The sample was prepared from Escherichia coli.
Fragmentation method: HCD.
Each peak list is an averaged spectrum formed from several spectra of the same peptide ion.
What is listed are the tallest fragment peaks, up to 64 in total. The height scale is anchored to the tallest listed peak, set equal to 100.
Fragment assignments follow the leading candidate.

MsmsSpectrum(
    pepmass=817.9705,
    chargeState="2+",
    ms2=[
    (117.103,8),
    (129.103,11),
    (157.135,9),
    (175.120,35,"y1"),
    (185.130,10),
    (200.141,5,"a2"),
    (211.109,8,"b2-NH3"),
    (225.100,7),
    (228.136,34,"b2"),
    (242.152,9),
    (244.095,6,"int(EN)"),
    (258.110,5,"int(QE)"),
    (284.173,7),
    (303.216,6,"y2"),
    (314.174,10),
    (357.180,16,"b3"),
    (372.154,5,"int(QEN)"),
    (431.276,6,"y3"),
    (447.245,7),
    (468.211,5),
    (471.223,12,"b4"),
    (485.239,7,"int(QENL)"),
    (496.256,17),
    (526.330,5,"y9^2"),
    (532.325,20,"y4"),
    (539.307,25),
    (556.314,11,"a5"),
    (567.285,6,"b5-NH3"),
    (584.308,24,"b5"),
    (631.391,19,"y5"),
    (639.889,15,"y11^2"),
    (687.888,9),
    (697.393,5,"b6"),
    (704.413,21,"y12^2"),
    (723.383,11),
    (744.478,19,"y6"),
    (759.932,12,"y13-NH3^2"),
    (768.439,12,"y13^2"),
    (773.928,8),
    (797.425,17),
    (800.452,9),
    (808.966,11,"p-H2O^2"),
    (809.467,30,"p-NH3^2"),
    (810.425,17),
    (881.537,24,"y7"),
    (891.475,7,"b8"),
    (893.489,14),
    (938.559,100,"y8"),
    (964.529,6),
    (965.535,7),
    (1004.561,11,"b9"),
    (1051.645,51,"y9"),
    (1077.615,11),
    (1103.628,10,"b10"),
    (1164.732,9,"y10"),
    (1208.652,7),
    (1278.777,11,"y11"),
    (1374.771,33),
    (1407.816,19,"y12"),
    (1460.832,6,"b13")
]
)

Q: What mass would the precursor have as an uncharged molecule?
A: M = (m/z − 1.00728) × 2 = 1633.926 Da.

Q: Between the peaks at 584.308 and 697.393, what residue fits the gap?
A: gap=113.085; residue=leucine or isoleucine (L/I); residue mass=113.084

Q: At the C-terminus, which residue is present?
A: Arginine, i.e. R.

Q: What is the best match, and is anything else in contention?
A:
1. VQENLIGHLVTQKR | 99%

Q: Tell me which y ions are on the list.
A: y1, y2, y3, y4, y5, y6, y7, y8, y9, y10, y11, y12 and y13.